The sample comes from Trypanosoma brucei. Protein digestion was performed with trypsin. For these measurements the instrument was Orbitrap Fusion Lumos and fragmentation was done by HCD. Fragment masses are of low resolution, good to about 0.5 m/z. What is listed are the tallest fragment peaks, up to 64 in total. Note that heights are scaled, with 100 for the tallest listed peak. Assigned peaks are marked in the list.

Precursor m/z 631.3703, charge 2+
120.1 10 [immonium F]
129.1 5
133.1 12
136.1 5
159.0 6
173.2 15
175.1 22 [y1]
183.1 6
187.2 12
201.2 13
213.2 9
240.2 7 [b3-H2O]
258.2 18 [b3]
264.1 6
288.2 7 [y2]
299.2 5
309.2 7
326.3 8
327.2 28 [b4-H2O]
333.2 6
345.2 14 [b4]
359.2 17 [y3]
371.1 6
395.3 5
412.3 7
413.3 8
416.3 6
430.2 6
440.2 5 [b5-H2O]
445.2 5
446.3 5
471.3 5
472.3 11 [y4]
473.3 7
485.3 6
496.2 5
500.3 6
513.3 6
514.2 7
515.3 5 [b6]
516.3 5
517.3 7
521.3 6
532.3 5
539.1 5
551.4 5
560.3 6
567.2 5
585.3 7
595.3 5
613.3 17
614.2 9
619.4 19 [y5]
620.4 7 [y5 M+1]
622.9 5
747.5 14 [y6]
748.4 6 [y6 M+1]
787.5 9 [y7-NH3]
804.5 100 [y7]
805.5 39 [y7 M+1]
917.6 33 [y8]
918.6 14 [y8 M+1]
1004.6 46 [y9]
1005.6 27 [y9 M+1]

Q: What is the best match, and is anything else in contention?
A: SGLSLGQFIAIR 99%